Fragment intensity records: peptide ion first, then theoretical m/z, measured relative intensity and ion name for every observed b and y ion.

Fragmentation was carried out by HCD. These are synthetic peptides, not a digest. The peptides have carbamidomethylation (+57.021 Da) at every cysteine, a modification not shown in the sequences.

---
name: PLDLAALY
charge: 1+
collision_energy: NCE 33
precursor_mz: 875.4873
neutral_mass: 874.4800
peakList:
  - m_z: 694.41
    i: 70
    ann: "b(7)"
  - m_z: 581.33
    i: 470
    ann: "b(6)"
  - m_z: 510.29
    i: 360
    ann: "b(5)"
  - m_z: 439.26
    i: 360
    ann: "b(4)"
  - m_z: 326.17
    i: 1000
    ann: "b(3)"
  - m_z: 295.17
    i: 30
    ann: "y(2)"
  - m_z: 211.14
    i: 110
    ann: "b(2)"

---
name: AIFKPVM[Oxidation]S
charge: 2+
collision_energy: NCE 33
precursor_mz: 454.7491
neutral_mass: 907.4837
peakList:
  - m_z: 837.45
    i: 20
    ann: "y(7)"
  - m_z: 724.37
    i: 430
    ann: "y(6)"
  - m_z: 656.41
    i: 120
    ann: "b(6)"
  - m_z: 577.30
    i: 140
    ann: "y(5)"
  - m_z: 557.34
    i: 20
    ann: "b(5)"
  - m_z: 449.21
    i: 1000
    ann: "y(4)"
  - m_z: 352.15
    i: 70
    ann: "y(3)"
  - m_z: 332.20
    i: 30
    ann: "b(3)"
  - m_z: 253.09
    i: 400
    ann: "y(2)"
  - m_z: 185.13
    i: 260
    ann: "b(2)"
  - m_z: 106.05
    i: 60
    ann: "y(1)"

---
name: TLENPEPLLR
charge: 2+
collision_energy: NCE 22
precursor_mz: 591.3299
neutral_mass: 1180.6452
peakList:
  - m_z: 1007.54
    i: 20
    ann: "b(9)"
  - m_z: 967.52
    i: 430
    ann: "y(8)"
  - m_z: 838.48
    i: 400
    ann: "y(7)"
  - m_z: 724.44
    i: 1000
    ann: "y(6)"
  - m_z: 684.32
    i: 40
    ann: "b(6)"
  - m_z: 627.38
    i: 50
    ann: "y(5)"
  - m_z: 555.28
    i: 10
    ann: "b(5)"
  - m_z: 540.81
    i: 40
    ann: "y(9)++"
  - m_z: 498.34
    i: 230
    ann: "y(4)"
  - m_z: 484.26
    i: 290
    ann: "y(8)++"
  - m_z: 458.22
    i: 360
    ann: "b(4)"
  - m_z: 419.74
    i: 110
    ann: "y(7)++"
  - m_z: 362.72
    i: 190
    ann: "y(6)++"
  - m_z: 344.18
    i: 260
    ann: "b(3)"
  - m_z: 288.20
    i: 30
    ann: "y(2)"
  - m_z: 215.14
    i: 510
    ann: "b(2)"
  - m_z: 175.12
    i: 70
    ann: "y(1)"

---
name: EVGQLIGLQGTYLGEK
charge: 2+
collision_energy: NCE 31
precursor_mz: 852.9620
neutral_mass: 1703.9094
peakList:
  - m_z: 1476.81
    i: 30
    ann: "y(14)"
  - m_z: 1291.73
    i: 170
    ann: "y(12)"
  - m_z: 1178.64
    i: 450
    ann: "y(11)"
  - m_z: 1065.56
    i: 1000
    ann: "y(10)"
  - m_z: 1008.54
    i: 140
    ann: "y(9)"
  - m_z: 895.45
    i: 180
    ann: "y(8)"
  - m_z: 767.39
    i: 290
    ann: "y(7)"
  - m_z: 710.37
    i: 40
    ann: "y(6)"
  - m_z: 697.39
    i: 30
    ann: "b(7)"
  - m_z: 640.37
    i: 40
    ann: "b(6)"
  - m_z: 609.32
    i: 120
    ann: "y(5)"
  - m_z: 527.28
    i: 170
    ann: "b(5)"
  - m_z: 446.26
    i: 140
    ann: "y(4)"
  - m_z: 414.20
    i: 140
    ann: "b(4)"
  - m_z: 333.18
    i: 150
    ann: "y(3)"
  - m_z: 276.16
    i: 20
    ann: "y(2)"
  - m_z: 229.12
    i: 80
    ann: "b(2)"
  - m_z: 147.11
    i: 40
    ann: "y(1)"

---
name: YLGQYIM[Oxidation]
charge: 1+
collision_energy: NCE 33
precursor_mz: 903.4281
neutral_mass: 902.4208
peakList:
  - m_z: 740.36
    i: 20
    ann: "y(6)"
  - m_z: 738.38
    i: 40
    ann: "b(6)"
  - m_z: 627.28
    i: 30
    ann: "y(5)"
  - m_z: 625.30
    i: 340
    ann: "b(5)"
  - m_z: 570.26
    i: 20
    ann: "y(4)"
  - m_z: 462.23
    i: 730
    ann: "b(4)"
  - m_z: 442.20
    i: 340
    ann: "y(3)"
  - m_z: 334.18
    i: 170
    ann: "b(3)"
  - m_z: 279.14
    i: 740
    ann: "y(2)"
  - m_z: 277.15
    i: 1000
    ann: "b(2)"
  - m_z: 166.05
    i: 850
    ann: "y(1)"

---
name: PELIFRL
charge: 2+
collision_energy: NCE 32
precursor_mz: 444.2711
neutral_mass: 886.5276
peakList:
  - m_z: 790.48
    i: 890
    ann: "y(6)"
  - m_z: 661.44
    i: 1000
    ann: "y(5)"
  - m_z: 548.36
    i: 620
    ann: "y(4)"
  - m_z: 435.27
    i: 290
    ann: "y(3)"
  - m_z: 378.72
    i: 30
    ann: "b(6)++"
  - m_z: 340.19
    i: 120
    ann: "b(3)"
  - m_z: 288.20
    i: 40
    ann: "y(2)"
  - m_z: 227.10
    i: 510
    ann: "b(2)"

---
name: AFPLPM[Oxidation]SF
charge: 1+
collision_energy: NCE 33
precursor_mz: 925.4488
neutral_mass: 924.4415
peakList:
  - m_z: 760.37
    i: 10
    ann: "b(7)"
  - m_z: 707.34
    i: 150
    ann: "y(6)"
  - m_z: 610.29
    i: 40
    ann: "y(5)"
  - m_z: 497.21
    i: 1000
    ann: "y(4)"
  - m_z: 429.25
    i: 10
    ann: "b(4)"
  - m_z: 400.15
    i: 60
    ann: "y(3)"
  - m_z: 316.17
    i: 120
    ann: "b(3)"
  - m_z: 253.12
    i: 20
    ann: "y(2)"
  - m_z: 219.11
    i: 50
    ann: "b(2)"

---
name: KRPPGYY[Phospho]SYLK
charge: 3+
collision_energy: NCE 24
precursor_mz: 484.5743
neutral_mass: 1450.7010
peakList:
  - m_z: 1192.52
    i: 70
    ann: "b(9)"
  - m_z: 1070.46
    i: 30
    ann: "y(8)"
  - m_z: 973.41
    i: 110
    ann: "y(7)"
  - m_z: 916.39
    i: 120
    ann: "y(6)"
  - m_z: 753.32
    i: 300
    ann: "y(5)"
  - m_z: 662.31
    i: 730
    ann: "y(10)++"
  - m_z: 653.30
    i: 350
    ann: "b(10)++"
  - m_z: 596.76
    i: 260
    ann: "b(9)++"
  - m_z: 584.26
    i: 1000
    ann: "y(9)++"
  - m_z: 536.33
    i: 20
    ann: "b(5)"
  - m_z: 535.73
    i: 130
    ann: "y(8)++"
  - m_z: 515.23
    i: 50
    ann: "b(8)++"
  - m_z: 510.29
    i: 180
    ann: "y(4)"
  - m_z: 458.70
    i: 200
    ann: "y(6)++"
  - m_z: 423.26
    i: 30
    ann: "y(3)"
  - m_z: 350.20
    i: 30
    ann: "b(6)++"
  - m_z: 285.20
    i: 100
    ann: "b(2)"
  - m_z: 260.20
    i: 100
    ann: "y(2)"
  - m_z: 240.16
    i: 20
    ann: "b(4)++"
  - m_z: 147.11
    i: 370
    ann: "y(1)"

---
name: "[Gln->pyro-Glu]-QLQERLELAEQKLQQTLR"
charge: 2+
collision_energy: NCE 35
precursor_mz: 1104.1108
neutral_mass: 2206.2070
peakList:
  - m_z: 1569.90
    i: 350
    ann: "y(13)"
  - m_z: 1562.85
    i: 110
    ann: "b(13)"
  - m_z: 1456.81
    i: 250
    ann: "y(12)"
  - m_z: 1449.77
    i: 260
    ann: "b(12)"
  - m_z: 1327.77
    i: 460
    ann: "y(11)"
  - m_z: 1321.67
    i: 310
    ann: "b(11)"
  - m_z: 1214.69
    i: 480
    ann: "y(10)"
  - m_z: 1193.62
    i: 640
    ann: "b(10)"
  - m_z: 1143.65
    i: 270
    ann: "y(9)"
  - m_z: 1064.57
    i: 300
    ann: "b(9)"
  - m_z: 1014.61
    i: 580
    ann: "y(8)"
  - m_z: 993.54
    i: 320
    ann: "b(8)"
  - m_z: 886.55
    i: 190
    ann: "y(7)"
  - m_z: 880.45
    i: 610
    ann: "b(7)"
  - m_z: 863.50
    i: 860
    ann: "y(14)++"
  - m_z: 758.45
    i: 210
    ann: "y(6)"
  - m_z: 645.37
    i: 280
    ann: "y(5)"
  - m_z: 638.33
    i: 410
    ann: "b(5)"
  - m_z: 517.31
    i: 180
    ann: "y(4)"
  - m_z: 482.22
    i: 140
    ann: "b(4)"
  - m_z: 389.25
    i: 100
    ann: "y(3)"
  - m_z: 353.18
    i: 560
    ann: "b(3)"
  - m_z: 288.20
    i: 170
    ann: "y(2)"
  - m_z: 225.12
    i: 110
    ann: "b(2)"
  - m_z: 175.12
    i: 1000
    ann: "y(1)"

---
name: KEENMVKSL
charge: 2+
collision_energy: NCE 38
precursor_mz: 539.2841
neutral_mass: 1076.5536
peakList:
  - m_z: 949.47
    i: 58
    ann: "y(8)"
  - m_z: 731.34
    i: 173
    ann: "b(6)"
  - m_z: 632.27
    i: 135
    ann: "b(5)"
  - m_z: 501.23
    i: 58
    ann: "b(4)"
  - m_z: 387.19
    i: 231
    ann: "b(3)"
  - m_z: 347.23
    i: 231
    ann: "y(3)"
  - m_z: 258.14
    i: 269
    ann: "b(2)"
  - m_z: 219.13
    i: 308
    ann: "y(2)"
  - m_z: 132.10
    i: 1000
    ann: "y(1)"

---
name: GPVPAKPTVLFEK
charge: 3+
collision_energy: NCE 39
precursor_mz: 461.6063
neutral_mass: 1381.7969
peakList:
  - m_z: 1032.61
    i: 40
    ann: "y(9)"
  - m_z: 961.57
    i: 30
    ann: "y(8)"
  - m_z: 833.48
    i: 360
    ann: "y(7)"
  - m_z: 736.42
    i: 60
    ann: "y(6)"
  - m_z: 635.38
    i: 50
    ann: "y(5)"
  - m_z: 565.33
    i: 30
    ann: "y(10)++"
  - m_z: 536.31
    i: 210
    ann: "y(4)"
  - m_z: 481.29
    i: 40
    ann: "y(8)++"
  - m_z: 423.22
    i: 180
    ann: "y(3)"
  - m_z: 417.24
    i: 40
    ann: "y(7)++"
  - m_z: 276.16
    i: 90
    ann: "y(2)"
  - m_z: 254.15
    i: 60
    ann: "b(3)"
  - m_z: 155.08
    i: 1000
    ann: "b(2)"
  - m_z: 147.11
    i: 130
    ann: "y(1)"

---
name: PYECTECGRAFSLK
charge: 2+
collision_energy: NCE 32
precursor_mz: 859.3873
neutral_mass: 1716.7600
peakList:
  - m_z: 1620.71
    i: 250
    ann: "y(13)"
  - m_z: 1457.65
    i: 910
    ann: "y(12)"
  - m_z: 1371.55
    i: 160
    ann: "b(11)"
  - m_z: 1328.61
    i: 860
    ann: "y(11)"
  - m_z: 1224.48
    i: 80
    ann: "b(10)"
  - m_z: 1168.58
    i: 580
    ann: "y(10)"
  - m_z: 1153.44
    i: 100
    ann: "b(9)"
  - m_z: 1067.53
    i: 450
    ann: "y(9)"
  - m_z: 938.49
    i: 490
    ann: "y(8)"
  - m_z: 810.86
    i: 630
    ann: "y(13)++"
  - m_z: 786.33
    i: 70
    ann: "b(13)++"
  - m_z: 778.46
    i: 290
    ann: "y(7)"
  - m_z: 729.79
    i: 550
    ann: "b(12)++"
  - m_z: 729.33
    i: 710
    ann: "y(12)++"
  - m_z: 686.28
    i: 90
    ann: "b(11)++"
  - m_z: 664.81
    i: 370
    ann: "y(11)++"
  - m_z: 612.74
    i: 230
    ann: "b(10)++"
  - m_z: 577.22
    i: 110
    ann: "b(9)++"
  - m_z: 565.33
    i: 150
    ann: "y(5)"
  - m_z: 550.20
    i: 140
    ann: "b(4)"
  - m_z: 494.30
    i: 190
    ann: "y(4)"
  - m_z: 469.75
    i: 70
    ann: "y(8)++"
  - m_z: 390.17
    i: 670
    ann: "b(3)"
  - m_z: 347.23
    i: 310
    ann: "y(3)"
  - m_z: 261.12
    i: 1000
    ann: "b(2)"
  - m_z: 260.20
    i: 250
    ann: "y(2)"
  - m_z: 147.11
    i: 370
    ann: "y(1)"